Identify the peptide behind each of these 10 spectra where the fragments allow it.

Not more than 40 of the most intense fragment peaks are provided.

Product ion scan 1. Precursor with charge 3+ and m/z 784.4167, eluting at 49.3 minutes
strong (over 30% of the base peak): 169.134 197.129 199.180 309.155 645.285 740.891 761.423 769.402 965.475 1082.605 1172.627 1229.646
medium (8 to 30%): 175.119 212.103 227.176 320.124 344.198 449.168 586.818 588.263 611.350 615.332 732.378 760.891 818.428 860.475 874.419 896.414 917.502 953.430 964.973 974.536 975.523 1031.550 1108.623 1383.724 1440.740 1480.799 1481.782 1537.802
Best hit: ILPVFDEPPNPTNVEESLK[Carbamidomethyl]R (0.15) or ILPVFDEPPNPTNVE[Carbamidomethyl]ESLKR (0.10) or ILPVFDEPPNPTNVEE[Carbamidomethyl]SLKR (0.10)
Measured neutral mass: 2350.228 Da
Interpreted peaks, taking the likeliest candidate: y1 (175.119) | y6 (818.428) | y7 (917.502) | y8 (1031.550) | y10 (1229.646) | y10^2 (615.332) | y12 (1440.740) | y13 (1537.802) | y13^2 (769.402) | y16^2 (964.973) | b2 (227.176) | y13-17^2 (760.891) | a2 (199.180) | int PPN (309.155) | int PVF (344.198) | int PVFDE (588.263) | y16^2 M+1 (965.475)

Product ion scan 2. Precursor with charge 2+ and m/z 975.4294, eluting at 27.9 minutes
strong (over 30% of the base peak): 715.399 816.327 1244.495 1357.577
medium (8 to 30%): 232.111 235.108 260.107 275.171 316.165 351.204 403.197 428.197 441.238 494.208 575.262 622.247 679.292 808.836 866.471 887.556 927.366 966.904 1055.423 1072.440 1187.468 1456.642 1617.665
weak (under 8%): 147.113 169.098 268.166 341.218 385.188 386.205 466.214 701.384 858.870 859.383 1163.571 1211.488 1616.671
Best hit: FSVC[Carbamidomethyl]VLGDQQH[Carbamidomethyl]C[Carbamidomethyl]DEAK (0.65)
Measured neutral mass: 1948.844 Da
Interpreted peaks: y1 (147.113) | y5 (622.247) | y6 (816.327) | y8 (1072.440) | y9 (1187.468) | y10 (1244.495) | y11 (1357.577) | y11^2 (679.292) | y12 (1456.642) | y13 (1616.671) | y13^2 (808.836) | b2 (235.108) | b4 (494.208) | y7-17 (927.366) | y8-17 (1055.423) | b3-18 (316.165) | b5-18 (575.262) | precursor-17^2 (966.904) | int VC[Carbamidomethyl]-28 (232.111) | int VC[Carbamidomethyl] (260.107)

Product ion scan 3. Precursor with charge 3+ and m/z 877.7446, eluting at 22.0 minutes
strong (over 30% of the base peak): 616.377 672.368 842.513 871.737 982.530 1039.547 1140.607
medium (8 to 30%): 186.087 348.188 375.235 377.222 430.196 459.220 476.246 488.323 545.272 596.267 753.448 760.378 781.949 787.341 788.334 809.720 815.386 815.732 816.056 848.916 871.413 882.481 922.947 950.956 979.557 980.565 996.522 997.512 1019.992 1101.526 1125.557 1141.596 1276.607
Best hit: no peptide assigned
Measured neutral mass: 2630.212 Da

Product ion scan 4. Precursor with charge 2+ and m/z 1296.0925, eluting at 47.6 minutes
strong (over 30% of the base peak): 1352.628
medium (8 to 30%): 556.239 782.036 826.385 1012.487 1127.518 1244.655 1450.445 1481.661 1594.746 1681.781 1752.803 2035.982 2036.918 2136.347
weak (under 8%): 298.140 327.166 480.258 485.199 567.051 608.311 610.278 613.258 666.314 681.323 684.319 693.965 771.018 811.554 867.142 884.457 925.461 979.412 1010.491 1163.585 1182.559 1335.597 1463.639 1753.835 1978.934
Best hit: [Carbamidomethyl]-GDPTGAGPEASLEPGADSVSMQAFSR (0.60) or GD[Carbamidomethyl]PTGAGPEASLEPGADSVSMQAFSR (0.10)
Measured neutral mass: 2590.170 Da
Interpreted peaks, taking the likeliest candidate: y4 (480.258) | y5 (608.311) | y7 (826.385) | y8 (925.461) | y9 (1012.487) | y10 (1127.518) | y13 (1352.628) | y14 (1481.661) | y15 (1594.746) | y16 (1681.781) | y17 (1752.803) | y19 (1978.934) | b5 (485.199) | b6 (556.239) | b7 (613.258) | y13-17 (1335.597) | y14-18 (1463.639) | b11-18 (979.412) | int PEA (298.140) | int PTGA (327.166)

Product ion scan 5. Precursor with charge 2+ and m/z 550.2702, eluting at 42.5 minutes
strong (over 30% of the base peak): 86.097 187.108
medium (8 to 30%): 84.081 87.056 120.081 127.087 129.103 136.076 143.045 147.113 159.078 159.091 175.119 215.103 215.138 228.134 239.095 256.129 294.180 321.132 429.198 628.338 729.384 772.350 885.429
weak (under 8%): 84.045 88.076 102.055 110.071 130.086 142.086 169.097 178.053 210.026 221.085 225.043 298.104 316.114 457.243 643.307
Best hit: DVIEE[Carbamidomethyl]YFK (0.70)
Measured neutral mass: 1098.526 Da
Interpreted peaks: y1 (147.113) | y2 (294.180) | y3 (457.243) | y4 (643.307) | y5 (772.350) | y6 (885.429) | b2 (215.103) | y1-18 (129.103) | y1-17 (130.086) | a2 (187.108) | int EE[Carbamidomethyl]-18 (298.104) | int EE[Carbamidomethyl] (316.114) | int IEE[Carbamidomethyl] (429.198) | imm. E-18 (84.045) | imm. K-17 (84.081) | imm. L/I (86.097) | imm. E (102.055) | imm. F (120.081) | imm. Y (136.076)

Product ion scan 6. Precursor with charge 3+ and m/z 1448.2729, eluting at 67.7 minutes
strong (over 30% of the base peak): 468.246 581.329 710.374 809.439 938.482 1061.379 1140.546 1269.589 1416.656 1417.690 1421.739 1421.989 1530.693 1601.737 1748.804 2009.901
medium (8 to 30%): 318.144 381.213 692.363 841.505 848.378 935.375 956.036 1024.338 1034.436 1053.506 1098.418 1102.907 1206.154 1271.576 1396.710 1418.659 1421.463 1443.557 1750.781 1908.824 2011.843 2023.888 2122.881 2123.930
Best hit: TC[Carbamidomethyl]NC[Carbamidomethyl]ETED[Methyl]YGEKFDENDVITC[Carbamidomethyl]FANFESDEVELSYAK (0.15) or TC[Carbamidomethyl]NC[Carbamidomethyl]ETE[Methyl]DYGEKFDENDVITC[Carbamidomethyl]FANFESDEVELSYAK (0.10) or TC[Carbamidomethyl]NC[Carbamidomethyl]E[Methyl]TEDYGEKFDENDVITC[Carbamidomethyl]FANFESDEVELSYAK (0.10)
Measured neutral mass: 4341.797 Da
Interpreted peaks, taking the likeliest candidate: y3 (381.213) | y4 (468.246) | y5 (581.329) | y6 (710.374) | y7 (809.439) | y8 (938.482) | y9 (1053.506) | y10 (1140.546) | y11 (1269.589) | y12 (1416.656) | y13 (1530.693) | y14 (1601.737) | y15 (1748.804) | y16 (1908.824) | y17 (2009.901) | b8 (1024.338) | b17^2 (1061.379) | y6-18 (692.363)

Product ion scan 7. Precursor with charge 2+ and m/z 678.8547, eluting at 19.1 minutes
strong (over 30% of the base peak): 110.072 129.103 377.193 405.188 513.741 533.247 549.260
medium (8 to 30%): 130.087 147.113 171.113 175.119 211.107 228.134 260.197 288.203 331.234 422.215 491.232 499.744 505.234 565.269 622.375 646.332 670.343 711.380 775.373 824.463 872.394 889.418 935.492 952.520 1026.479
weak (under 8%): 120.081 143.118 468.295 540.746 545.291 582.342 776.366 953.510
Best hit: LN[Ammonia-loss]GHQLENHALK (0.65)
Measured neutral mass: 1355.695 Da
Interpreted peaks: y1 (147.113) | y2 (260.197) | y3 (331.234) | y4 (468.295) | y5 (582.342) | y6 (711.380) | y7 (824.463) | y8 (952.520) | y9^2 (545.291) | b2 (211.107) | b4 (405.188) | b5 (533.247) | b6 (646.332) | b7 (775.373) | b8 (889.418) | b9 (1026.479) | b9^2 (513.741) | b10^2 (549.260) | y1-18 (129.103) | y1-17 (130.087) | y8-17 (935.492) | b8-17 (872.394) | b10-17^2 (540.746) | a4 (377.193) | precursor-17^2 (670.343) | imm. H (110.072)

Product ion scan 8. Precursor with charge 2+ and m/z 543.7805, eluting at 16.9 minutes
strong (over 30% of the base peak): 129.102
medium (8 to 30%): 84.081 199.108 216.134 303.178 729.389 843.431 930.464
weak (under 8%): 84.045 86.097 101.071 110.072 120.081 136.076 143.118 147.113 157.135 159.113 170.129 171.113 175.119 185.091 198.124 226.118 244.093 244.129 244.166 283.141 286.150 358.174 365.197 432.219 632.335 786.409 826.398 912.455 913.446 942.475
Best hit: [Carbamidomethyl]-VSGGPSLEQR (0.80)
Measured neutral mass: 1085.546 Da
Interpreted peaks: y1 (175.119) | y2 (303.178) | y3 (432.219) | y5 (632.335) | y6 (729.389) | y6^2 (365.197) | y7 (786.409) | y8 (843.431) | y9 (930.464) | b2 (244.129) | b4 (358.174) | y2-17 (286.150) | y8-17 (826.398) | b2-18 (226.118) | b3-18 (283.141) | a1 (129.102) | a2 (216.134) | int PS (185.091) | imm. E-18 (84.045) | imm. L/I (86.097) | imm. Q (101.071)

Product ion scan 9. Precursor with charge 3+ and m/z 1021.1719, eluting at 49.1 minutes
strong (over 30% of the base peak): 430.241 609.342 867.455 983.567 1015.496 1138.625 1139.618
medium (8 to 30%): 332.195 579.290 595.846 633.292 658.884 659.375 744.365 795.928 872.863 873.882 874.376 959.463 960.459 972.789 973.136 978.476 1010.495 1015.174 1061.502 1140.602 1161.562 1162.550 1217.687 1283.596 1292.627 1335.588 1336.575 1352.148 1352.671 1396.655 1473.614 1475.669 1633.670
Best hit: EVLAGRPLFPHVLC[Carbamidomethyl]HNC[Carbamidomethyl]AVEFNFGQK with a sodium ion in place of a proton (+21.982 Da) (unlocalised) (0.40)
Measured neutral mass: 3060.494 Da
Interpreted peaks: y3 (332.195) | y9 (1061.502) | y11 (1335.588) | b9 (983.567) | b11 (1217.687) | b11^2 (609.342) | b12^2 (658.884) | b20^2 (1161.562) | y7-17 (874.376) | y23-17^2 (1352.148) | b22-17^2 (1283.596) | precursor-18^3 (1015.174) | precursor-17^3 (1015.496) | int PHVLC[Carbamidomethyl]H (744.365)

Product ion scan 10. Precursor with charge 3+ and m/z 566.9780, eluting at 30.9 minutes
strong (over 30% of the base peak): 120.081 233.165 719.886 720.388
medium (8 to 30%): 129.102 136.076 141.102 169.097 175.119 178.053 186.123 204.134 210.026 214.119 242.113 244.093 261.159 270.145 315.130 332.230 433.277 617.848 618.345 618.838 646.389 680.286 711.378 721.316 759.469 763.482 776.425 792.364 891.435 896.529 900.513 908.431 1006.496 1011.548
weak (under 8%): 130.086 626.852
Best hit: FIADQLDHLNVTK[Carbamidomethyl]K (0.55) or FIADQLDHLNVTKK[Carbamidomethyl] (0.15)
Measured neutral mass: 1697.912 Da
Interpreted peaks, taking the likeliest candidate: y2 (332.230) | y3 (433.277) | y5 (646.389) | y6 (759.469) | y7 (896.529) | y8 (1011.548) | y10^2 (626.852) | y12^2 (719.886) | y13^2 (776.425) | b2 (261.159) | y1-18 (129.102) | y1-17 (130.086) | y10-18^2 (617.848) | y10-17^2 (618.345) | y12-17^2 (711.378) | a2 (233.165) | int NV-28 (186.123) | int NV (214.119) | int DQ (244.093) | int ADQ (315.130) | imm. F (120.081) | y12^2 M+1 (720.388)

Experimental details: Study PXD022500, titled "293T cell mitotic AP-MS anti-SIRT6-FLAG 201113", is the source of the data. Sampled organism(s): Homo sapiens. Recorded for this sample: strain: HEK293T; material: cells; treatment: paclitaxel (mitotic arrest); time: mitosis; medium: DMEM with 10% fetal bovine serum; extract: anti-FLAG immunoprecipitation, in-gel digest. The peptides result from digestion with trypsin. Fragmentation: HCD; instrument: Q Exactive HF.